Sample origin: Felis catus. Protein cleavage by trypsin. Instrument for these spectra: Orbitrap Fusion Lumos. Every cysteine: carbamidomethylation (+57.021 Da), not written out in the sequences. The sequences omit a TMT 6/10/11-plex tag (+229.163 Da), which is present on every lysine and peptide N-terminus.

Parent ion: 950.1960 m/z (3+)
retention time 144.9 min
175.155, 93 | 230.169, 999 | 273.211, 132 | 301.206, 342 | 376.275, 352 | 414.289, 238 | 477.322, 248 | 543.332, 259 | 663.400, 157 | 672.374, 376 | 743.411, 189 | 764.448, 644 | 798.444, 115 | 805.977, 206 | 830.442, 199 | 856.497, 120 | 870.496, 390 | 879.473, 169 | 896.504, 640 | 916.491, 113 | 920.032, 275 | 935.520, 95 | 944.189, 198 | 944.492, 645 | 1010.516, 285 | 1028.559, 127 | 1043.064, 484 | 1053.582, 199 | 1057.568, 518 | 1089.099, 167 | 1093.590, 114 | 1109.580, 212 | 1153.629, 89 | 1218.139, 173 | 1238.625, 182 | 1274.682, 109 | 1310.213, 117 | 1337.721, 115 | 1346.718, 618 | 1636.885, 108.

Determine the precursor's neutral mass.
The value is 2847.566 Da, the product of (m/z − 1.00728) and 3.

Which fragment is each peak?
mz,ion
376.275,y1
477.322,y2
663.400,y3
764.448,y4
879.473,y5
1010.516,y6
1109.580,y7
1238.625,y8
798.444,y9++
896.504,y11++
1053.582,y14++
1089.099,y15++
1153.629,y16++
1218.139,y17++
1274.682,y18++
301.206,b1
414.289,b2
543.332,b3
672.374,b4
743.411,b5
830.442,b6
944.492,b7
1057.568,b8
805.977,b11++
870.496,b12++
920.032,b13++
1043.064,b15++
1093.590,b16++
273.211,a1
916.491,a7
944.189,precursor-H2O+++
230.169,cleaved tag

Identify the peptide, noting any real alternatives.
ALEEASNLPVKEVMDTWTK, probability 0.99